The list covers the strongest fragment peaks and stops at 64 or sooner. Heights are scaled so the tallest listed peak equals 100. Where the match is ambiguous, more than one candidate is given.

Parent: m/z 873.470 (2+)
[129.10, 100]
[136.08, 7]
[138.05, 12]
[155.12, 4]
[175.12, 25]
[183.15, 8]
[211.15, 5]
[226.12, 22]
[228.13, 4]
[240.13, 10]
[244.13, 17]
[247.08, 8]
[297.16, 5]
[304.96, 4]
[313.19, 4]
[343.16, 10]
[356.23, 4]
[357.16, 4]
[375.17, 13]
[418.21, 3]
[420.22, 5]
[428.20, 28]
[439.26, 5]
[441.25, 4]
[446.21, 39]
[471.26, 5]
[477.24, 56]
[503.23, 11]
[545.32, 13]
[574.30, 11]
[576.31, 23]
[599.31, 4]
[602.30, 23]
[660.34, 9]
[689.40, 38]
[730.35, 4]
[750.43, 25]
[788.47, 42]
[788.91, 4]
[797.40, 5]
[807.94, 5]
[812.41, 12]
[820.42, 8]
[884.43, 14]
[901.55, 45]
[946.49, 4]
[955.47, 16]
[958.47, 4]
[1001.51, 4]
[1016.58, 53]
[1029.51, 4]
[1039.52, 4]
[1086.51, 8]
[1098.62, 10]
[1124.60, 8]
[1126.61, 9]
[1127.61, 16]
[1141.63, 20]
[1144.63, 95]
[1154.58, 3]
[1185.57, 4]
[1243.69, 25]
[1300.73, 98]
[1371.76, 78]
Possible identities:
1. MDKAGVQDIVLVGGSTR, probability 90%
Modifications: none
Formula: C73H128N22O25S
Monoisotopic mass: 1744.9142 Da
Bond coverage: 14 of 16
Neutral mass: 1744.925 Da
Stretches of unproven order: G14-T16
Fragment assignments:
mz,ion
175.12,y1
228.13,internal-VQ
244.13,internal-DK
247.08,b2
343.16,internal-VQD
356.23,internal-KAGV
357.16,b3-H2O
375.17,b3
418.21,a4
420.22,y4
428.20,b4-H2O
446.21,b4
477.24,y5
503.23,b5
576.31,y6
602.30,b6
689.40,y7
730.35,b7
750.43,y15^2
788.47,y8
807.94,y16^2
901.55,y9
958.47,b9
1016.58,y10
1039.52,b10-H2O
1126.61,y11-H2O
1127.61,y11-NH3
1144.63,y11
1243.69,y12
1300.73,y13
1371.76,y14

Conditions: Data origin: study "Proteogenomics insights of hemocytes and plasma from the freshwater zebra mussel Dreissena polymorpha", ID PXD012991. The sample derives from Dreissena polymorpha. Proteogenomic study of zebra mussel hemolymph combining RNA-seq-derived protein databases with shotgun proteomics to discover immune proteins in hemocytes and plasma. Four hemolymph-derived protein samples were analysed. Digested with trypsin. Instrument of acquisition: Q Exactive.